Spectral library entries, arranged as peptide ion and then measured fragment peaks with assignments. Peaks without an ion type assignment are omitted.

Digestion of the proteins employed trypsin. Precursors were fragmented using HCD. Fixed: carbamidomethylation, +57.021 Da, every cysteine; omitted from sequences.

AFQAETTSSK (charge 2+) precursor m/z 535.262
147.112: 8 <y1>, 172.108: 1 <internal QA-CO>,
183.076: 7 <internal AE-H2O>, 191.118: 100 <a2>,
200.103: 3 <internal QA>, 201.086: 1 <internal AE>,
219.112: 24 <b2>, 234.145: 16 <y2>,
276.133: 12 <internal FQ>, 303.165: 2 <y3-H2O>,
321.176: 25 <y3>, 347.172: 11 <b3>,
417.203: 44 <y8-H2O++>, 422.224: 23 <y4>,
505.257: 2 <y5-H2O>, 523.272: 37 <y5>,
634.300: 9 <y6-H2O>, 652.315: 30 <y6>,
705.338: 7 <y7-H2O>, 723.350: 92 <y7>,
833.400: 16 <y8-H2O>, 834.386: 54 <y8-NH3>,
851.410: 44 <y8>
Confidence: near certain, 99%

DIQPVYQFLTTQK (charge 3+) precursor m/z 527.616
147.112: 8 <y1>, 169.133: 32 <internal PV-CO>,
197.128: 21 <internal PV>, 201.123: 100 <a2>,
212.102: 3 <internal TQ-H2O>, 229.118: 22 <b2>,
230.115: 8 <internal TQ>, 233.164: 7 <internal FL-CO>,
257.160: 9 <y2-H2O>, 258.145: 20 <y2-NH3>,
261.160: 4 <internal FL>, 275.170: 11 <y2>,
292.129: 15 <internal YQ>, 325.188: 6 <internal QPV>,
357.177: 24 <b3>, 360.192: 10 <internal PVY>,
376.218: 26 <y3>, 424.237: 6 <y7-H2O++>,
439.197: 3 <internal YQF>, 454.230: 10 <b4>,
477.266: 46 <y4>, 553.300: 7 <b5>,
590.353: 35 <y5>, 635.321: 6 <internal PVYQF>,
667.862: 9 <y11-H2O++>, 716.360: 7 <b6>,
737.419: 40 <y6>, 848.449: 12 <y7-NH3>,
865.477: 8 <y7>, 1028.537: 20 <y8>
Confidence: near certain, 99%